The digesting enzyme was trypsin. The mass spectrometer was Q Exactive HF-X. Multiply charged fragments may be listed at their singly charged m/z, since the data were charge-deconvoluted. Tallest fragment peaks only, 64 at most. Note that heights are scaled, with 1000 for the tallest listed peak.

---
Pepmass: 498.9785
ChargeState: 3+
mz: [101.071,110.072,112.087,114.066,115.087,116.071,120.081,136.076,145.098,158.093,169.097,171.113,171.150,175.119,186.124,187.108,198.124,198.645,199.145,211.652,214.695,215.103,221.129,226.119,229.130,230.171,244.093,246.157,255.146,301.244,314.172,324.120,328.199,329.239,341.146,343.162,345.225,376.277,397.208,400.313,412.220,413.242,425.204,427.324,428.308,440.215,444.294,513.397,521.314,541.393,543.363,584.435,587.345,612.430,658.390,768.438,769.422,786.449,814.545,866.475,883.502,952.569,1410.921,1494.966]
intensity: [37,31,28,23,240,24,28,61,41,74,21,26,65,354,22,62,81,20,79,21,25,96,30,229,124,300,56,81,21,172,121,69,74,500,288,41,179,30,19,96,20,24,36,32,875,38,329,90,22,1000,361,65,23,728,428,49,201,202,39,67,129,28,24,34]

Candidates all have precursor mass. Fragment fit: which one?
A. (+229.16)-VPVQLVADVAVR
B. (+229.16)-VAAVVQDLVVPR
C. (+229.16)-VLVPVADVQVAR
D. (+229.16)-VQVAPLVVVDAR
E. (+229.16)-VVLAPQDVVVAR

E. A count of matched b and y ions gives 4 for A, 3 for B, 5 for C, 4 for D and 13 for E.

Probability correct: 99%
What each peak is: 175.119 (y1); 246.157 (y2); 345.225 (y3); 444.294 (y4); 543.363 (y5); 658.390 (y6); 786.449 (y7); 883.502 (y8); 329.239 (b1); 428.308 (b2); 541.393 (b3); 612.430 (b4); 952.569 (b7); 158.093 (y1-NH3); 229.130 (y2-NH3); 328.199 (y3-NH3); 768.438 (y7-H2O); 769.422 (y7-NH3); 866.475 (y8-NH3); 301.244 (a1); 400.313 (a2); 513.397 (a3); 584.435 (a4); 169.097 (internal AP); 171.113 (internal VA); 171.150 (internal VV-CO); 187.108 (internal DV-CO); 198.124 (internal PQ-CO); 199.145 (internal VV); 215.103 (internal DV); 226.119 (internal PQ); 244.093 (internal QD); 314.172 (internal DVV); 341.146 (internal PQD); 343.162 (internal QDV); 413.242 (internal DVVV); 440.215 (internal PQDV); 101.071 (Q immonium); 112.087 (R-NH3 immonium); 230.171 (intact tag)